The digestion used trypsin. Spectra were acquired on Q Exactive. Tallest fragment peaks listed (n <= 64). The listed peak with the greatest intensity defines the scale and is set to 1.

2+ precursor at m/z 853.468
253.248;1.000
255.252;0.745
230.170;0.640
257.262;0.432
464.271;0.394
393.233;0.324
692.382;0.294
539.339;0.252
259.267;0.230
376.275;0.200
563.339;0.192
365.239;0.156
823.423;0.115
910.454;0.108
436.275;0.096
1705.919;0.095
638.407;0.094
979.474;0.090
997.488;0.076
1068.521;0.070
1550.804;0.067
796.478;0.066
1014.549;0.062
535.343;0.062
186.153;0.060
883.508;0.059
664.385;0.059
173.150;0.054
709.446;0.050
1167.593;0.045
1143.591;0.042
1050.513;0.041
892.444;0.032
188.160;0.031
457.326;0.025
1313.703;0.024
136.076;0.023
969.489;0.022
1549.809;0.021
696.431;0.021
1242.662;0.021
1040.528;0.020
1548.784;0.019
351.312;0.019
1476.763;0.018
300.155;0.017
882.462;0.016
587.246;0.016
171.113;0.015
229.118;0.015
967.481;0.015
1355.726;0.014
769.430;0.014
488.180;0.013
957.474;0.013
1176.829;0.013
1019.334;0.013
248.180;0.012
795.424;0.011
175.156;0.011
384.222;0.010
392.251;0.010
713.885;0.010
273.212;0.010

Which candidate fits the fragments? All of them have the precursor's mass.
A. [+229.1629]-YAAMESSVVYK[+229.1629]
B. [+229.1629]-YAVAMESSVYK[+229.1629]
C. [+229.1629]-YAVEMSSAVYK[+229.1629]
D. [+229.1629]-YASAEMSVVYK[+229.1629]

C - [+229.1629]-YAVEMSSAVYK[+229.1629]. Matched b and y ions per candidate: 9 for A, 11 for B, 19 for C and 9 for D.

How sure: 0.99
Identified fragments: immonium Y at 136.076; internal-AV at 171.113; internal-VE at 229.118; cleaved tag at 230.170; internal-AVE at 300.155; a1 at 365.239; y1 at 376.275; b1 at 393.233; a2 at 436.275; b2 at 464.271; a3 at 535.343; y2 at 539.339; b3 at 563.339; y3 at 638.407; a4 at 664.385; b4 at 692.382; y4 at 709.446; a5 at 795.424; y5 at 796.478; b5 at 823.423; a6 at 882.462; y6 at 883.508; b6-H2O at 892.444; b6 at 910.454; a7 at 969.489; b7-H2O at 979.474; b7 at 997.488; y7 at 1014.549; a8 at 1040.528; b8-H2O at 1050.513; b8 at 1068.521; y8 at 1143.591; b9 at 1167.593; y9 at 1242.662; y10 at 1313.703; parent at 1705.919